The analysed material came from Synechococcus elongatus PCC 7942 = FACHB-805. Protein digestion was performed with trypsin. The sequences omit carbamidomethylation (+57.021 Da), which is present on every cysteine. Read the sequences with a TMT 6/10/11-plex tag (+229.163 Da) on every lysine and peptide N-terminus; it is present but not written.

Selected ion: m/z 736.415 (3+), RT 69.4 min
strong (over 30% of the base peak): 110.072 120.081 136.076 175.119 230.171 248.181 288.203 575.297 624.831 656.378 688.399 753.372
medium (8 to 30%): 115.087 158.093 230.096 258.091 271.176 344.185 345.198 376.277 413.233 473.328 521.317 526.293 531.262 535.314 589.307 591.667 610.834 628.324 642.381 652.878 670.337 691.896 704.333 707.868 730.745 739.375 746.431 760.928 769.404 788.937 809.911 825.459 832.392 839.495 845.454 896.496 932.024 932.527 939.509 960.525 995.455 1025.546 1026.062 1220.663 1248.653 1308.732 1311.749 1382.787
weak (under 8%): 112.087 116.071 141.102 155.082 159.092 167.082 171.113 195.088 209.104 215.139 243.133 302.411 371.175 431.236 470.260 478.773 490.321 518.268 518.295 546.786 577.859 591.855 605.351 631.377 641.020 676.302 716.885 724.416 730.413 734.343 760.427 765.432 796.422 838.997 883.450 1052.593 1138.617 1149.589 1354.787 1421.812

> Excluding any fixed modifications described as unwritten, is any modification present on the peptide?
No, nothing to report.

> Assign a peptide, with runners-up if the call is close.
DADRVIGLLEAHGITEIR (prob. 99%)

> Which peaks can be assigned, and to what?
imm(H) at 110.072, y(1) at 175.119, tag ion at 230.171, y(2) at 288.203, y(6) at 688.399, b(10)++ at 656.378, b(11)++ at 691.896, y(9) at 1025.546, y(7) at 825.459, p-NH3+++ at 730.745, y(8) at 896.496, b(13)++ at 788.937, b(3) at 531.262, b(4)++ at 344.185, b(7)-NH3 at 939.509, b(5)-NH3 at 769.404, y(7)++ at 413.233, y(1)-NH3 at 158.093, b(10) at 1311.749, y(17)++ isotope at 932.527, b(8)++ at 535.314, y(15)++ isotope at 839.495, b(4)-NH3 at 670.337, b(1) at 345.198, y(17)++ at 932.024, b(11) at 1382.787, y(2)-NH3 at 271.176, y(12) at 1308.732, b(16)++ at 960.525, b(9)++ at 591.855, y(15)++ at 838.997, p-H2O+++ at 730.413, imm(R-NH3) at 112.087, int. LE at 243.133, y(10) at 1138.617, y(4) at 518.295, int. AH at 209.104, b(7)++ at 478.773, int. IT at 215.139, b(12)++ at 760.427, b(8)-NH3 at 1052.593, y(13) at 1421.812, int. HG at 195.088, y(5) at 631.377, b(7)-NH3++ at 470.260, a(11) at 1354.787, int. IG at 171.113
Looks chimeric with: RTYEQGQGVPCLFAIYQDASGQAR/4 at m/z 736.87, with y(4) at 431.236, y(5) at 518.268, y(6) at 589.307, y(7) at 704.333, y(8) at 832.392, y(9) at 995.455, b(8) at 1149.589, b(9) at 1248.653